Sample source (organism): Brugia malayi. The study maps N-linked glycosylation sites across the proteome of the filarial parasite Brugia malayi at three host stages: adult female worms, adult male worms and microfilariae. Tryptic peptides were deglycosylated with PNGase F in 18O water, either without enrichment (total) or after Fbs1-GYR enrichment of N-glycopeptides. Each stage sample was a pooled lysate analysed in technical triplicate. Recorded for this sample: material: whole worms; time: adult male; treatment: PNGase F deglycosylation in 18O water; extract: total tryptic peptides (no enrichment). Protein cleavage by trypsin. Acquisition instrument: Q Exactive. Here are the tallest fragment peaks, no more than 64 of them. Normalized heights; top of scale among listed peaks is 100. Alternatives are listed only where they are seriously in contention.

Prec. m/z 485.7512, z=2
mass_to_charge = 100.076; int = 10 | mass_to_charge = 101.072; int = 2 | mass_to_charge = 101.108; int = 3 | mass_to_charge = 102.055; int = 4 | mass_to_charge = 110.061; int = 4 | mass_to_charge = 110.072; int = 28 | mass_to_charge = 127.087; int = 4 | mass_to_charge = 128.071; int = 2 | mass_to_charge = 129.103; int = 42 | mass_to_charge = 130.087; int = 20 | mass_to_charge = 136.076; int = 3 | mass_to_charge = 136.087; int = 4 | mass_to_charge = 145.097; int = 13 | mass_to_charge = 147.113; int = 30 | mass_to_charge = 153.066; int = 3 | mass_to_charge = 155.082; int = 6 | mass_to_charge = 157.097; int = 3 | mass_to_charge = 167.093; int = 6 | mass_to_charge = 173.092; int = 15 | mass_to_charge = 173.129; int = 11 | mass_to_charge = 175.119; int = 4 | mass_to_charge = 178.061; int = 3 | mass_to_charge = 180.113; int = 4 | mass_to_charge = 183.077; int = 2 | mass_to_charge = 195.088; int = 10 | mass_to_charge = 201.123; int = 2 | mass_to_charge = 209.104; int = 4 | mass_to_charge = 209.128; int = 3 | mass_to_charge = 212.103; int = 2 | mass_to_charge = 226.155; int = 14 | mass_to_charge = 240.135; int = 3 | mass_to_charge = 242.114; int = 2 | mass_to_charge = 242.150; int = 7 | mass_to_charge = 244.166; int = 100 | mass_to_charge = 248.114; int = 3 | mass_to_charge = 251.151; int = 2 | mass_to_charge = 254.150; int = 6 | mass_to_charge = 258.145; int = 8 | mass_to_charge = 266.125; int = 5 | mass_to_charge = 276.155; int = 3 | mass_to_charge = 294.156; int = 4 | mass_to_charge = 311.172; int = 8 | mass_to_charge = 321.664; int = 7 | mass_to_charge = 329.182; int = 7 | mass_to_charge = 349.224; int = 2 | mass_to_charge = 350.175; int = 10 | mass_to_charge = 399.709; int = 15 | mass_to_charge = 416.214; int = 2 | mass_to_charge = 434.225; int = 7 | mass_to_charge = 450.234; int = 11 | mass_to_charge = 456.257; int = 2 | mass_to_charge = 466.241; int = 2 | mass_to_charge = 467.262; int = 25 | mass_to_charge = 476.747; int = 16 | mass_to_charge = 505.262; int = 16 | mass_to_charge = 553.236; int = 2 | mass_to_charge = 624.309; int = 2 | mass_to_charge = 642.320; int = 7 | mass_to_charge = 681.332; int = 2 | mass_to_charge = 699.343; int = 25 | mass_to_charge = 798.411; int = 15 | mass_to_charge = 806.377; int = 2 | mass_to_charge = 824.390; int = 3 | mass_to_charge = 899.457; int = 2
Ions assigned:
immonium K: 101.11
immonium E: 102.06
immonium H: 110.07
y1-H2O: 129.10
y1-NH3: 130.09
a2: 145.10
y1: 147.11
b2-H2O: 155.08
VG internal: 157.10
GH-CO internal: 167.09
b2: 173.09
TV-CO internal: 173.13
GH internal: 195.09
TV internal: 201.12
HA internal: 209.10
a3: 244.17
b3-H2O: 254.15
y2-H2O: 258.15
GHA internal: 266.13
y2: 276.16
VGH internal: 294.16
b4-H2O: 311.17
y6^2+: 321.66
b4: 329.18
y7^2+: 350.18
y8^2+: 399.71
y4-H2O: 416.21
y4: 434.23
y9^2+: 450.23
b5: 466.24
p-H2O^2+: 476.75
y5: 505.26
y6-H2O: 624.31
y6: 642.32
y7-H2O: 681.33
y7: 699.34
y8: 798.41
b9-H2O: 806.38
b9: 824.39
y9: 899.46
First choice: ATVGHAGTEK
Confidence: 99%
Modifications: none; Precursor mass error: -0.1 ppm; Share of listed intensity explained: 81%; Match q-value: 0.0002; From protein: Bm2657 (Bm2657, A0A0H5S380); Taxon: Brugia malayi; Precursor neutral mass: 969.488 Da